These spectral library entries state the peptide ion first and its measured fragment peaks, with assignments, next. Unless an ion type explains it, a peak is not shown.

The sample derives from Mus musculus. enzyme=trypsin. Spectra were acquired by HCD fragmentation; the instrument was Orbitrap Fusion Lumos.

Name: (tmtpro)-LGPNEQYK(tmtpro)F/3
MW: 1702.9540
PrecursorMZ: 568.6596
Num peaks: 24
101.071 4 Q immonium
102.055 9 E immonium
120.081 11 F immonium
136.076 33 Y immonium
166.086 7 y1
212.103 8 internal-PN
269.125 5 internal-GPN
305.215 34 whole tag
323.135 4 internal-PNE-H2O
341.146 7 internal-PNE
390.304 9 a1
398.167 5 internal-GPNE
418.299 51 b1
475.321 100 b2
596.374 13 internal-YK(tmtpro)
598.389 48 y2
658.421 4 a4
686.417 43 b4
761.453 29 y3
787.465 4 a5
815.460 20 b5
872.486 4 y4-NH3
926.492 5 b6-NH3
943.520 16 b6
Assignment confidence: firm, 99%

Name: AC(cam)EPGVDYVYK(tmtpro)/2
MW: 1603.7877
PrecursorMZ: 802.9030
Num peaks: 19
102.055 6 E immonium
155.082 17 internal-PG
232.076 17 b2
254.151 15 internal-PGV
272.125 6 internal-GVD
305.215 15 whole tag
361.118 6 b3
369.177 35 internal-PGVD
378.166 7 internal-VDY
451.320 48 y1
532.241 16 internal-PGVDY
614.384 100 y2
622.845 6 y8++
631.309 6 internal-PGVDYV
713.453 36 y3
876.516 26 y4
991.542 30 y5
1147.629 7 y7
1244.685 16 y8
Assignment confidence: firm, 99%